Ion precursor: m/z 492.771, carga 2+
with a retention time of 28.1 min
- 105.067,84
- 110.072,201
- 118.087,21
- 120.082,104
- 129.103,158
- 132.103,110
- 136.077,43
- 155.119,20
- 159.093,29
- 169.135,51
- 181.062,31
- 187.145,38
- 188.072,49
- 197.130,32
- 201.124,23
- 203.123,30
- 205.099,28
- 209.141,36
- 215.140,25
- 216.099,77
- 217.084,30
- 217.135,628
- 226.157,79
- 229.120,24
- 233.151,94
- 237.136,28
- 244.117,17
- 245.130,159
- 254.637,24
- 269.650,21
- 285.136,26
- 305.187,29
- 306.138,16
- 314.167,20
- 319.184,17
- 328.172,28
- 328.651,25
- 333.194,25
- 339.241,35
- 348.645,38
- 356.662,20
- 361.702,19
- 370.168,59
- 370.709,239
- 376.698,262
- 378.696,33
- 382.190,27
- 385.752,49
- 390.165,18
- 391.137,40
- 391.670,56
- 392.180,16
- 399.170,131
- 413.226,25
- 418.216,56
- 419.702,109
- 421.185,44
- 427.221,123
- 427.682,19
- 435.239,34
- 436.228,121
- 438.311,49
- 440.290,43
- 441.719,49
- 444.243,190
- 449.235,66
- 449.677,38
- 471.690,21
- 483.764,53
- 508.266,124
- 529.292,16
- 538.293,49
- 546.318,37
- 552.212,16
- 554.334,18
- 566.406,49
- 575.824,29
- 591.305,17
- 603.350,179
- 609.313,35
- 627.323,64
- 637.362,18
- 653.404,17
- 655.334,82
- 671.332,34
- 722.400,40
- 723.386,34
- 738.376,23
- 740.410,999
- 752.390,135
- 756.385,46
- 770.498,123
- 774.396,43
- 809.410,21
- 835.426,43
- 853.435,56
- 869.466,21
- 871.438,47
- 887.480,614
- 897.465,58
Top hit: PFHRVDTI
Reliability: confident, 99%
Modifications: none
Formula: C45H69N13O12
Calculated monoisotopic mass: 983.5189 Da
Measured neutral mass: 983.527 Da
Order not shown by the fragments: none
Identified fragments: imm H 110.072, imm F 120.082, y1 132.103, y2-H2O 215.140, internal DT 217.084, a2 217.135, y2 233.151, b2 245.130, b4²⁺ 269.650, internal FH 285.136, b5²⁺ 319.184, y6-H2O²⁺ 361.702, y6²⁺ 370.709, b6²⁺ 376.698, b3 382.190, b7-H2O²⁺ 418.216, b7²⁺ 427.221, y7-H2O²⁺ 435.239, y7²⁺ 444.243, p-H2O²⁺ 483.764, internal HRVD 508.266, b4 538.293, y5 603.350, b5 637.362, y6-H2O 722.400, y6-NH3 723.386, y6 740.410, b6 752.390, b7-H2O 835.426, b7 853.435, y7-H2O 869.466, y7 887.480

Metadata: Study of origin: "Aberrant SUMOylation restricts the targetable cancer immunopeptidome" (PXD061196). Sample organism: Homo sapiens. The study asks how aberrant SUMOylation shapes the HLA class-I immunopeptidome of lymphoma and other cancer cells. A panel of lymphoma cell lines was profiled by HLA-I ligandomics, and selected lines were treated with the SUMOylation inhibitor subasumstat (TAK-981), IFN-gamma or both. This deposit holds a single HLA class-I ligand run from one untreated panel cell line. Recorded for this sample: strain: Karpas-1106P; material: cells (cell line); health: primary mediastinal large B-cell lymphoma; extract: HLA class-I bound peptides (W6/32 immunopurification). No digest: the peptides were measured without adding a protease. Run on Q Exactive, fragmented with HCD.